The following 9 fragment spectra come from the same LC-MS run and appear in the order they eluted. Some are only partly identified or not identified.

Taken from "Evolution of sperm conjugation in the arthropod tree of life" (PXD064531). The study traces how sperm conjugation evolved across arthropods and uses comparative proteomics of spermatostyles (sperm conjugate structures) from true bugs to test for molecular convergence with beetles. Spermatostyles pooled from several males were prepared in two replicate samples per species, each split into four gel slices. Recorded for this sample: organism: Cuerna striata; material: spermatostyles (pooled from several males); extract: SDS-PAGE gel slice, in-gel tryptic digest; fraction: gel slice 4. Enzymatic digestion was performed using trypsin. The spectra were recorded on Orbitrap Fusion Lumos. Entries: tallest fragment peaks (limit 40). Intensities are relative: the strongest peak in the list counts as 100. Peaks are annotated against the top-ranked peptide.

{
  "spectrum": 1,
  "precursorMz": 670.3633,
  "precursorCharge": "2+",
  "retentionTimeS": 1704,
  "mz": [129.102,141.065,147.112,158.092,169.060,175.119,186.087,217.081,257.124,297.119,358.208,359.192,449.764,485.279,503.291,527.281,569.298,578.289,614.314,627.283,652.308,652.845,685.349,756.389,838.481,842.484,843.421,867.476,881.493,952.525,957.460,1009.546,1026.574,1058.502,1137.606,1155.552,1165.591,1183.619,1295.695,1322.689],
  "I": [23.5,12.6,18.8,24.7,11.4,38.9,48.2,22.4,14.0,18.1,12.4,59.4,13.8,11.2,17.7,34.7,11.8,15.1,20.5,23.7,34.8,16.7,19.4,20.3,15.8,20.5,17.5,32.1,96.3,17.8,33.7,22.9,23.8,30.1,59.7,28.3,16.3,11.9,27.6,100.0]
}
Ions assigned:
m/z 158.092: a2
m/z 169.060: b2-NH3
m/z 175.119: y1
m/z 186.087: b2
m/z 257.124: internal-QGA
m/z 297.119: b3-NH3
m/z 449.764: y9²⁺
m/z 485.279: y10²⁺
m/z 503.291: y5
m/z 569.298: y12-NH3²⁺
m/z 881.493: y9-NH3
m/z 952.525: y10-NH3
m/z 1009.546: y11-NH3
m/z 1026.574: y11
m/z 1137.606: y12-NH3
m/z 1165.591: b13
Best match: GQQGAPAGR(me)GTGLR (35%)

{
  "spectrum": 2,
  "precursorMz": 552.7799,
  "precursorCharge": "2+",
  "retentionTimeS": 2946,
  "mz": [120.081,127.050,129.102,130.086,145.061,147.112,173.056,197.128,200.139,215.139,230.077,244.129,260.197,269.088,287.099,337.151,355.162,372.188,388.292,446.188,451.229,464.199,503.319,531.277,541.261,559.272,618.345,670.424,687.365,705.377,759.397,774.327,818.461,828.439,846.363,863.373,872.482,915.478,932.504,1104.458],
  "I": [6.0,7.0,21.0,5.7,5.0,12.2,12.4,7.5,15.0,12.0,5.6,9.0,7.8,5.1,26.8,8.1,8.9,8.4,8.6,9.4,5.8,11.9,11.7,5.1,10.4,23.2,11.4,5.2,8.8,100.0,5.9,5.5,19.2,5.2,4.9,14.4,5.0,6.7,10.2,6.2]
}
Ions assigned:
m/z 129.102: y1-H2O
m/z 130.086: y1-NH3
m/z 145.061: a2
m/z 147.112: y1
m/z 173.056: b2
m/z 230.077: internal-DN
m/z 244.129: internal-DK
m/z 260.197: y2
m/z 269.088: b3-H2O
m/z 287.099: b3
m/z 388.292: y3
m/z 446.188: internal-SDDK
m/z 503.319: y4
m/z 618.345: y5
m/z 687.365: y6-H2O
m/z 705.377: y6
m/z 818.461: y7
m/z 915.478: y8-NH3
m/z 932.504: y8
Best match: GDNISDDKLK (99%)
Modified residues: none
Backbone bonds with an ion: 8 of 9
Stretches of unproven order: G1-D2

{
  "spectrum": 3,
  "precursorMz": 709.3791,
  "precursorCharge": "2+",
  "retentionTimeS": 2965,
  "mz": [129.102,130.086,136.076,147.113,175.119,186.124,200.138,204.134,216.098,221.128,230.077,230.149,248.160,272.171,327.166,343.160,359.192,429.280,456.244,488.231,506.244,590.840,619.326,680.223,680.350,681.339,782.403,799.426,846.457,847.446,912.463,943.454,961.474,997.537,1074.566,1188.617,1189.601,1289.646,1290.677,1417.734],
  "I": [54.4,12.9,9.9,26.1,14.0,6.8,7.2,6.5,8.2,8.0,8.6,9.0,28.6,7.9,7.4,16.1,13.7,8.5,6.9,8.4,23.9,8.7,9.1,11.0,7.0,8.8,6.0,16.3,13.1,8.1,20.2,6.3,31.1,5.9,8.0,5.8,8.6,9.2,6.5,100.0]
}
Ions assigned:
m/z 129.102: y1-H2O
m/z 130.086: y1-NH3
m/z 147.113: y1
m/z 230.149: b2
m/z 248.160: y2
m/z 327.166: b3-NH3
m/z 343.160: internal-NIN(deam)
m/z 359.192: y3-H2O
m/z 456.244: internal-IN(deam)NL
m/z 488.231: y4-H2O
m/z 506.244: y4
m/z 619.326: y5
m/z 782.403: b7-NH3
m/z 799.426: b7
m/z 846.457: y7
m/z 961.474: y8
m/z 1074.566: y9
m/z 1188.617: y10
m/z 1289.646: y11
Best match: KTNIN(deam)NLIEETK (95%)
Modified residues: deamidation on N5
Backbone bonds with an ion: 9 of 11
Stretches of unproven order: N6-L7

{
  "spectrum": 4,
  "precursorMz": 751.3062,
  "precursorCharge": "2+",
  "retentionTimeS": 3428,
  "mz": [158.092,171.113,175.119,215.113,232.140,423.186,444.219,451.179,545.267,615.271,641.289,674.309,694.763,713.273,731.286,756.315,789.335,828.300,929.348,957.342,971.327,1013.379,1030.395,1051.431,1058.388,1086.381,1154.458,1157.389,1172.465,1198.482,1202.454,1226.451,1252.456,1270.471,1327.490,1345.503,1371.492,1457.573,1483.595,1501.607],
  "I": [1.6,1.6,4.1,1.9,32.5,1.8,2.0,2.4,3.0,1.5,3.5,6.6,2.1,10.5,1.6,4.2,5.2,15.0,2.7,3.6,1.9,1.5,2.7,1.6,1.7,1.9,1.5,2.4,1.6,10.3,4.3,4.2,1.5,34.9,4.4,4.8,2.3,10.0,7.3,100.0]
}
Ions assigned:
m/z 158.092: y1-NH3
m/z 171.113: b2
m/z 175.119: y1
m/z 215.113: y2-NH3
m/z 232.140: y2
m/z 423.186: a4
m/z 444.219: y4
m/z 451.179: b4
m/z 545.267: y5
m/z 674.309: y6
m/z 694.763: y12²⁺
m/z 713.273: b6
m/z 789.335: y7
m/z 828.300: b7
m/z 929.348: a8
m/z 957.342: b8
m/z 1030.395: a9
m/z 1051.431: y9
m/z 1058.388: b9
m/z 1202.454: y10
m/z 1252.456: b11-H2O
m/z 1270.471: b11
m/z 1327.490: b12
m/z 1371.492: y12-NH3
m/z 1501.607: precursor
Best match: IGEEFDDETPDGR with a sodium ion in place of a proton (+21.982 Da); the site is not settled (90%)

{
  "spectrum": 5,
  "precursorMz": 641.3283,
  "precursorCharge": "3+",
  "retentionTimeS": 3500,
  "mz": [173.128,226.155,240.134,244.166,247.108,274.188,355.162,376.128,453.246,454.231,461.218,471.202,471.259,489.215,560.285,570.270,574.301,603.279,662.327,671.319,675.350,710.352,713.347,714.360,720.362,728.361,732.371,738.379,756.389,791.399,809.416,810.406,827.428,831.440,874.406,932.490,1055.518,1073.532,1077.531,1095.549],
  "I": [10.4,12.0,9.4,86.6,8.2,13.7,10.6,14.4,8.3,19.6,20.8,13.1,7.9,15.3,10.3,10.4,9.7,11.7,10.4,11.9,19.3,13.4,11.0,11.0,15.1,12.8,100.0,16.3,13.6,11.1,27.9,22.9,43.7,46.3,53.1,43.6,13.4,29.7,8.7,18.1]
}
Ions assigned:
m/z 226.155: y2-H2O
m/z 240.134: b2-NH3
m/z 244.166: y2
m/z 355.162: b3-NH3
m/z 376.128: internal-GTC(cam)G
m/z 453.246: b4-H2O
m/z 454.231: b4-NH3
m/z 471.259: b4
m/z 574.301: y5
m/z 675.350: y6
m/z 714.360: y7-H2O
m/z 732.371: y7
m/z 738.379: b7-H2O
m/z 756.389: b7
m/z 809.416: b8-H2O
m/z 810.406: b8-NH3
m/z 827.428: b8
m/z 831.440: y8
m/z 932.490: y9
m/z 1073.532: b10-H2O
m/z 1077.531: y10-H2O
m/z 1095.549: y10
Best match: QKDVPSTAYTVGTC(cam)GIPK (99%)
Modified residues: carbamidomethylation on C14
Backbone bonds with an ion: 9 of 17
Stretches of unproven order: Q1-V4, P5-T7, C14-I16, P17-K18

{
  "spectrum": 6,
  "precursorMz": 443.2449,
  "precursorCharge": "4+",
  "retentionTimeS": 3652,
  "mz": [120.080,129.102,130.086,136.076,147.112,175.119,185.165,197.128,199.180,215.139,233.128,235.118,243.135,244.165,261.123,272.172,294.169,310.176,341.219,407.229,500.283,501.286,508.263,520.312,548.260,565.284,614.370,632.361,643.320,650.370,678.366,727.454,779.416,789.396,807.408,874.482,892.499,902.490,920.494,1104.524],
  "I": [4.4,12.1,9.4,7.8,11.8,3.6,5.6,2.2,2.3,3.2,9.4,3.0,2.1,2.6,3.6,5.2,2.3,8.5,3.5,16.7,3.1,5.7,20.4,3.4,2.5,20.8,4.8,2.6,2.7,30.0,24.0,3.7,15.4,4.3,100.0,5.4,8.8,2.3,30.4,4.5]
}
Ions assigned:
m/z 129.102: y1-H2O
m/z 130.086: y1-NH3
m/z 136.076: Imm-Y
m/z 147.112: y1
m/z 185.165: a2
m/z 244.165: y2
m/z 341.219: y3
m/z 779.416: y15²⁺
Best match: LVIPPHLAYGSHGSPPK (55%)

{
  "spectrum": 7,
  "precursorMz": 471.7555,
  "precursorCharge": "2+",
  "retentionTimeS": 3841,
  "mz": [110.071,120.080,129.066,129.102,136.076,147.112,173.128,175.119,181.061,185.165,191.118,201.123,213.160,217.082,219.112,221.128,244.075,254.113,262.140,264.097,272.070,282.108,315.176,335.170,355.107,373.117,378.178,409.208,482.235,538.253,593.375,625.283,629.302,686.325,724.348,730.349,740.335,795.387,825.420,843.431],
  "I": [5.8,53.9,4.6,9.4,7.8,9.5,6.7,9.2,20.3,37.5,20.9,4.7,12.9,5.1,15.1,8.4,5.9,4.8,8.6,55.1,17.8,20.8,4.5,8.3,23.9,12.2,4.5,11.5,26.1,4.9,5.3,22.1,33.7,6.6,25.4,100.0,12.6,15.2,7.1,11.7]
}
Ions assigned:
m/z 120.080: Imm-F
m/z 136.076: Imm-Y
m/z 175.119: y1
m/z 185.165: a2
m/z 213.160: b2
m/z 378.178: y3-NH3
m/z 482.235: y4
m/z 629.302: y5
m/z 730.349: y6
m/z 825.420: y7-H2O
m/z 843.431: y7
Best match: VLTFSYGR (99%)
Modified residues: none
Backbone bonds with an ion: 5 of 7
Stretches of unproven order: S5-G7

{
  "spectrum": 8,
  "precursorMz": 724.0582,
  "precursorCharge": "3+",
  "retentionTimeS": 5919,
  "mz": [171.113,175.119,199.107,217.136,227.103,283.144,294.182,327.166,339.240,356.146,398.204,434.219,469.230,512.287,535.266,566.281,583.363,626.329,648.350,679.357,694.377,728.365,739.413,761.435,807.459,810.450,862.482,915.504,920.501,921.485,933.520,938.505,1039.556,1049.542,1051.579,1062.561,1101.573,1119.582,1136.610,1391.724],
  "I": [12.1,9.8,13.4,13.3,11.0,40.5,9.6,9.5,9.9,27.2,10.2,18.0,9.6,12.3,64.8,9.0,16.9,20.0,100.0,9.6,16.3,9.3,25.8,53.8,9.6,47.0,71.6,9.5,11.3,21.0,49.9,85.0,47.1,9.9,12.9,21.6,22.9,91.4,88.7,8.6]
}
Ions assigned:
m/z 171.113: internal-IG
m/z 199.107: internal-PE-CO
m/z 217.136: a2
m/z 227.103: internal-PE
m/z 339.240: internal-LKP
m/z 356.146: internal-PEE
m/z 469.230: internal-LPEE
m/z 535.266: y4
m/z 566.281: internal-PLPEE
m/z 583.363: b5
m/z 648.350: y5
m/z 761.435: y6
m/z 862.482: y7
m/z 915.504: y8-H2O
m/z 933.520: y8
m/z 938.505: b8
m/z 1051.579: b9
m/z 1062.561: y9
m/z 1101.573: y10-H2O
m/z 1119.582: y10
m/z 1391.724: b13-H2O
Best match: MLKPLPEEIGEATLLAM(ox)QR(me) (70%)

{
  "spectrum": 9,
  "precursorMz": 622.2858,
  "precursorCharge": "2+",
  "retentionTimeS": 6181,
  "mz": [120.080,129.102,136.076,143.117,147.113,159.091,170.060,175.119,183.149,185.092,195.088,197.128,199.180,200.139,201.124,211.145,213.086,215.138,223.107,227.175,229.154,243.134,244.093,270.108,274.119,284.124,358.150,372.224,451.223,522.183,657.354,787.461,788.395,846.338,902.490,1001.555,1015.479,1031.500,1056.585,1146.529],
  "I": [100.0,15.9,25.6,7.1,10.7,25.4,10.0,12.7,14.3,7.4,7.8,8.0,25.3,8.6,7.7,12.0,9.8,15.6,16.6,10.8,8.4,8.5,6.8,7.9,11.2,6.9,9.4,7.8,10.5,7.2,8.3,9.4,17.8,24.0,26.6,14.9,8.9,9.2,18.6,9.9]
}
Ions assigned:
m/z 129.102: y1-H2O
m/z 147.113: y1
m/z 159.091: Imm-W
m/z 185.092: a2
m/z 213.086: b2
m/z 270.108: b3
m/z 372.224: y4
m/z 657.354: y7
m/z 788.395: y8
m/z 1031.500: y10
m/z 1146.529: y11
Best match: PDGWMGLDAGPK (90%)
Modified residues: none
Backbone bonds with an ion: 7 of 11
Stretches of unproven order: G6-D8, A9-P11